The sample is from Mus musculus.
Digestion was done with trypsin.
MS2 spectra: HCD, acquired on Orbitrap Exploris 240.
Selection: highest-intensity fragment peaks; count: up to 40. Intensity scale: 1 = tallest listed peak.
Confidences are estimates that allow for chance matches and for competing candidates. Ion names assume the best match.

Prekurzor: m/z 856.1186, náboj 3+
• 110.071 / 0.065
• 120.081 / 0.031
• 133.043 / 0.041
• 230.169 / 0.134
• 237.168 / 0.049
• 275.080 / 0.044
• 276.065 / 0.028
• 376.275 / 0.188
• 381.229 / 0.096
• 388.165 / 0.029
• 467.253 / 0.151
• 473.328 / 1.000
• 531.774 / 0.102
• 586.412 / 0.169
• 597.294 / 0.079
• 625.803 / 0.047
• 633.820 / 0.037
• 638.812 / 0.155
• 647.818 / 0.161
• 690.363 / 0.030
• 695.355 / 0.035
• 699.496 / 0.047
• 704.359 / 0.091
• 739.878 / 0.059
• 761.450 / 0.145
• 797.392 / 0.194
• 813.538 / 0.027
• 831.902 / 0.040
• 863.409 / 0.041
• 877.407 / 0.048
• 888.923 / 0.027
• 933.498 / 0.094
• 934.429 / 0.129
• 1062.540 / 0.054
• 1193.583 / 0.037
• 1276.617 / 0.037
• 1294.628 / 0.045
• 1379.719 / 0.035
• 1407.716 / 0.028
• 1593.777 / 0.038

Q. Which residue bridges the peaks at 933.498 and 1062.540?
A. The step is 129.042; glutamate (E) has residue mass 129.043 and matches it.

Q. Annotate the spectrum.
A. 473.328 = y2, 797.392 = b12^2, 376.275 = y1, 586.412 = y3, 647.818 = b9^2, 638.812 = b9-H2O^2, 467.253 = b6^2, 761.450 = b4, 230.169 = whole tag, 934.429 = b14^2, 531.774 = b7^2, 381.229 = b4^2, 933.498 = b6, 704.359 = b10^2, 597.294 = b8^2, 739.878 = b11^2, 1062.540 = b7, 237.168 = y2^2, 877.407 = b13^2, 699.496 = y4, 1294.628 = b9, 275.080 = internal C(+57.02)N, 133.043 = imm. C(cam), 1593.777 = b12, 1276.617 = b9-H2O, 1193.583 = b8, 695.355 = b10-H2O^2, 1379.719 = a10, 120.081 = imm. F, 388.165 = internal C(+57.02)NL, 276.065 = internal DC(+57.02), 1407.716 = b10, 813.538 = y5

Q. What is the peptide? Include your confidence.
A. (+229.16)-RFLDGDEMTLADC(+57.02)NLLPK(+229.16)
Reliability: 99%

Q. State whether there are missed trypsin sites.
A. 1 missed, following R1.

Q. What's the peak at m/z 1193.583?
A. m/z 1193.583 represents b8, namely the first 8 residues (RFLDGDEM), charge 1+.

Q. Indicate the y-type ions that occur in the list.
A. y1, y2, y3, y4 and y5.